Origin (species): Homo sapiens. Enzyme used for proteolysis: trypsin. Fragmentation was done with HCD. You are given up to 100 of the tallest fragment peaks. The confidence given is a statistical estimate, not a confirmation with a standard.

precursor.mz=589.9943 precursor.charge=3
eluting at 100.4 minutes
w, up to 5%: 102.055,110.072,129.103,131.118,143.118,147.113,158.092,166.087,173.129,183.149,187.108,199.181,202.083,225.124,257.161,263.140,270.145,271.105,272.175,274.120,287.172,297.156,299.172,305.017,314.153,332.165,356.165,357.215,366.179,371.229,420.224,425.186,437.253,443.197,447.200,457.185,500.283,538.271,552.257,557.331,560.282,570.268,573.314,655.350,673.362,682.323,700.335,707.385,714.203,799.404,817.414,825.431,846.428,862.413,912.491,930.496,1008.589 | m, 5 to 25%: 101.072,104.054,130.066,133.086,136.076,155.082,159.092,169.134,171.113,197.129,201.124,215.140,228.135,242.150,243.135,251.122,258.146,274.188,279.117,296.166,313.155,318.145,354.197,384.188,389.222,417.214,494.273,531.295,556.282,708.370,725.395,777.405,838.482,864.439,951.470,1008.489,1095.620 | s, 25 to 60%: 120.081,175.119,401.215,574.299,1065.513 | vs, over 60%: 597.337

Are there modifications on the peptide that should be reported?
No, none.

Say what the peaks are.
* 101.072 = imm Q
* 102.055 = a1
* 104.054 = imm M
* 143.118 = internal GL-CO
* 158.092 = y1-NH3
* 169.134 = internal PV-CO
* 171.113 = internal GL
* 173.129 = internal SL-CO
* 175.119 = y1
* 187.108 = internal VS
* 197.129 = internal PV
* 201.124 = internal SL
* 215.140 = a2
* 225.124 = b2-H2O
* 242.150 = internal LQ
* 243.135 = b2
* 258.146 = internal SGL
* 299.172 = y5(2+)
* 314.153 = internal LMS-H2O
* 332.165 = internal LMS
* 354.197 = y6-H2O(2+)
* 356.165 = b3-H2O
* 357.215 = internal LVSG
* 371.229 = internal SGLL
* 384.188 = y3-NH3
* 401.215 = y3
* 443.197 = b4-H2O
* 500.283 = y4
* 556.282 = b5-H2O
* 597.337 = y5
* 655.350 = b6-H2O
* 673.362 = b6
* 707.385 = y6-H2O
* 708.370 = y6-NH3
* 725.395 = y6
* 799.404 = b8-H2O
* 817.414 = b8
* 838.482 = y7
* 912.491 = b9-H2O
* 930.496 = b9
* 1008.589 = y9
* 1095.620 = y10

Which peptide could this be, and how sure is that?
ELMSLVSGLLQPVPER
Confidence: 0.99